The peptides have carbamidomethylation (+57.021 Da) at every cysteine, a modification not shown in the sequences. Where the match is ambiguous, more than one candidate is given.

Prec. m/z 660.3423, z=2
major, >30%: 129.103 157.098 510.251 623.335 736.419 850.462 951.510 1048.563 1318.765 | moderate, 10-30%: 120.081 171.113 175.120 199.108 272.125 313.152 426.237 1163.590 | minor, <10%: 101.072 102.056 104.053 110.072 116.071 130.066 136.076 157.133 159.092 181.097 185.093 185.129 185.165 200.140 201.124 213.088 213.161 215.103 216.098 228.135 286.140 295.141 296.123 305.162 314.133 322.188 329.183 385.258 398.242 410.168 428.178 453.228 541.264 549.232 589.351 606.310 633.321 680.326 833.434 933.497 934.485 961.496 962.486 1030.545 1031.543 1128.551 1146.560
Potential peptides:
- GVDPTNLLGMFR (prob. 99%)
Chemical formula: C58H94N16O17S
Calculated mass: 1318.6704 Da
Mass error: -0.2 ppm
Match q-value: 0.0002
Protein match: 3-methyl-2-oxobutanoate dehydrogenase subunit alpha (bkdA2, A0ABY3Z2U2)
Residues: 135-146
Organism: Streptomyces rimosus
Residues whose order the peaks leave open: G1-V2
Ions assigned:
imm M: 104.05
imm F: 120.08
a2: 129.10
b2: 157.10
int. LG: 171.11
y1: 175.12
int. PT-H2O: 181.10
int. DP-CO: 185.09
int. PT: 199.11
int. NL-CO: 200.14
int. DP: 213.09
int. VD: 215.10
int. TN: 216.10
int. NL: 228.14
b3: 272.13
int. PTN-H2O: 295.14
int. DPT-H2O: 296.12
y2-NH3: 305.16
int. PTN: 313.15
int. DPT: 314.13
y2: 322.19
int. TNL: 329.18
int. NLLG: 398.24
int. PTNL: 426.24
int. DPTN: 428.18
y3: 453.23
y4: 510.25
y5-NH3: 606.31
y5: 623.34
b7-NH3: 680.33
y6: 736.42
y7-NH3: 833.43
y7: 850.46
y8-H2O: 933.50
y8-NH3: 934.49
y8: 951.51
y9-H2O: 1030.55
y9-NH3: 1031.54
y9: 1048.56
b11-NH3: 1128.55
y10-NH3: 1146.56
y10: 1163.59

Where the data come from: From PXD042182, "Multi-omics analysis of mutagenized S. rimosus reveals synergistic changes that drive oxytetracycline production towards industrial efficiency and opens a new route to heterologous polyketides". Biological source: Streptomyces rimosus subsp. rimosus. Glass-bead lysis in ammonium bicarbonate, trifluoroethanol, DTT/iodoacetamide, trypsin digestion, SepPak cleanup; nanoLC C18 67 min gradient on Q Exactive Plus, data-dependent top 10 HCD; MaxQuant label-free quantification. Digestion: trypsin. Multiply charged fragments may be listed at their singly charged m/z, since the data were charge-deconvoluted.